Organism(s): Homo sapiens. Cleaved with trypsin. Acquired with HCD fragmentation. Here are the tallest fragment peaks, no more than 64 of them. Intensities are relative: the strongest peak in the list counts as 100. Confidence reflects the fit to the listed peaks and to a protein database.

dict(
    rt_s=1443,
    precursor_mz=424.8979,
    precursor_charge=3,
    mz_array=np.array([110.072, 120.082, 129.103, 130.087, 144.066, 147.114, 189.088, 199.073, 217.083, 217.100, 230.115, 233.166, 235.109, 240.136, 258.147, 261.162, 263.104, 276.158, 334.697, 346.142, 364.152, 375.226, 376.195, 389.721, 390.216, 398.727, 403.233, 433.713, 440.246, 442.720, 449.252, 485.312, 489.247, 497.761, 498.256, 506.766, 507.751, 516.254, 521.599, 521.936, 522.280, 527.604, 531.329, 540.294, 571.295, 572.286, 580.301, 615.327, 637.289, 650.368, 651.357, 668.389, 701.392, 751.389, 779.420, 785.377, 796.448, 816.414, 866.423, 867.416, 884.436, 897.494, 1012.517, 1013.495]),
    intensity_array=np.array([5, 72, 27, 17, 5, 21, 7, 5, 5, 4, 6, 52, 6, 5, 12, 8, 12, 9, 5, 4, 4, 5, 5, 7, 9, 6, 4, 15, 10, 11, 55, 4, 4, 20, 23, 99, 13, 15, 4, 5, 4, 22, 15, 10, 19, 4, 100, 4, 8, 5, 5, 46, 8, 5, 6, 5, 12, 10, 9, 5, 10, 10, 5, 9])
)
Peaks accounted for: {"110.072": "imm. H", "120.082": "imm. F", "129.103": "y1-H2O", "130.087": "y1-NH3", "147.114": "y1", "189.088": "int. DT-CO", "199.073": "int. DT-H2O", "217.083": "int. DT", "230.115": "int. TQ", "233.166": "a2", "235.109": "int. FD-CO", "258.147": "y2-H2O", "261.162": "b2", "263.104": "int. FD", "276.158": "y2", "334.697": "y5(2+)", "346.142": "int. FDT-H2O", "364.152": "int. FDT", "375.226": "y3", "389.721": "y6-H2O(2+)", "390.216": "y6-NH3(2+)", "398.727": "y6(2+)", "440.246": "y7-H2O(2+)", "449.252": "y7(2+)", "497.761": "y8-H2O(2+)", "498.256": "y8-NH3(2+)", "506.766": "y8(2+)", "522.280": "int. HRVE", "531.329": "y4", "571.295": "y9-H2O(2+)", "580.301": "y9(2+)", "651.357": "y5-NH3", "668.389": "y5", "779.420": "y6-NH3", "796.448": "y6", "897.494": "y7", "1012.517": "y8"}
First choice: LFDTQHRVEK
Reliability: secure, 99%
Not ruled out: -
Mods: none
Molecular formula: C56H89N17O17
Share of listed intensity explained: 78%
Measured neutral mass: 1271.672 Da